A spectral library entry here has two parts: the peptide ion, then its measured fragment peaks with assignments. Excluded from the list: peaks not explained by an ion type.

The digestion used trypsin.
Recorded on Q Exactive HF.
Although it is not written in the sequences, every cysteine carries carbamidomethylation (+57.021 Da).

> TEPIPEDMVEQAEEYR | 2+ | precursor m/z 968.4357
> 136.075 5 "immonium Y"
> 175.118 7 "y1"
> 183.149 50 "int(PI-28)"
> 199.107 8 "int(EP-28)"
> 203.103 12 "a2"
> 211.144 15 "int(PI)"
> 227.102 8 "int(EP)"
> 231.097 30 "b2"
> 310.139 2 "b3-18"
> 328.150 21 "b3"
> 338.180 11 "y2"
> 342.129 14 "int(PED)"
> 413.242 2 "a4"
> 441.231 5 "b4"
> 467.224 5 "y3"
> 473.170 7 "int(PEDM)"
> 572.233 2 "int(PEDMV)"
> 596.267 7 "y4"
> 667.301 9 "y5"
> 701.275 2 "int(PEDMVE)"
> 739.809 2 "y12-17^2"
> 748.320 29 "y12^2"
> 795.368 10 "y6"
> 924.404 24 "y7"
> 1023.470 9 "y8"
> 1154.504 12 "y9"
> 1269.558 19 "b11"
> 1398.600 3 "y11"
> 1495.635 100 "y12"
> 1608.708 2 "y13"
> 1705.773 3 "y14"
Chance of being right: 99%

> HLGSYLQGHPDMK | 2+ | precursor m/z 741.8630
> 104.053 29 "immonium M"
> 110.071 100 "immonium H"
> 129.102 69 "y1-18"
> 130.086 11 "y1-17"
> 136.075 25 "immonium Y"
> 147.112 36 "y1"
> 223.155 75 "a2"
> 251.149 79 "b2"
> 278.152 27 "y2"
> 490.234 34 "y4"
> 603.290 9 "b11^2"
> 684.310 12 "y6"
> 965.487 8 "a9"
> 993.478 12 "b9"
> 1232.571 53 "y11"
> 1345.643 7 "y12"
Chance of being right: 99%

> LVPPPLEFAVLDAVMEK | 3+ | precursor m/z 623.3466
> 129.101 12 "y1-18"
> 130.086 9 "y1-17"
> 147.112 16 "y1"
> 171.113 10 "int(AV)"
> 185.165 100 "a2"
> 201.123 17 "int(LD-28)"
> 213.159 47 "b2"
> 229.117 19 "int(LD)"
> 258.144 14 "y2-18"
> 276.154 16 "y2"
> 286.138 14 "int(DAV)"
> 405.248 38 "int(PPPL)"
> 407.196 64 "y3"
> 437.238 11 "int(PPLE)"
> 577.297 40 "y5"
> 681.357 53 "int(PPPLEF)"
> 692.328 61 "y6"
> 779.907 19 "y14^2"
> 805.409 94 "y7"
> 828.449 11 "y15^2"
> 904.470 13 "y8"
Chance of being right: 99%

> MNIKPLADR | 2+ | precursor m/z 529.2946
> 84.081 29 "immonium K-17"
> 86.097 60 "immonium L/I"
> 104.053 30 "immonium M"
> 175.119 32 "y1"
> 218.095 4 "a2"
> 229.063 7 "b2-17"
> 246.090 78 "b2"
> 290.149 7 "y2"
> 350.211 8 "y6^2"
> 359.174 8 "b3"
> 463.771 8 "y8^2"
> 474.265 4 "y4"
> 554.294 5 "y5-17"
> 571.319 100 "y5"
> 699.413 28 "y6"
> 812.499 11 "y7"
> 926.533 4 "y8"
Chance of being right: 99%

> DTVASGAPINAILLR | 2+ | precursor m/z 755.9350
> 143.117 7 "int(VA-28)"
> 159.076 8 "int(AS)"
> 171.112 8 "int(VA)"
> 173.127 4 "int(TV-28)"
> 175.119 23 "y1"
> 183.112 4 "int(TV-18)"
> 185.128 4 "int(AI)"
> 198.087 8 "int(ASG-18)"
> 199.071 15 "b2-18"
> 199.180 14 "int(IL-28)"
> 201.123 12 "int(TV)"
> 216.098 8 "int(ASG)"
> 217.081 19 "b2"
> 227.175 8 "int(IL)"
> 228.134 4 "int(IN)"
> 298.141 37 "b3-18"
> 316.153 19 "b3"
> 387.188 11 "b4"
> 455.297 9 "y8^2"
> 474.224 8 "b5"
> 699.444 8 "y6"
> 909.585 100 "y8"
> 980.625 8 "y9"
> 1037.647 43 "y10"
> 1124.673 56 "y11"
> 1195.711 32 "y12"
Chance of being right: 99%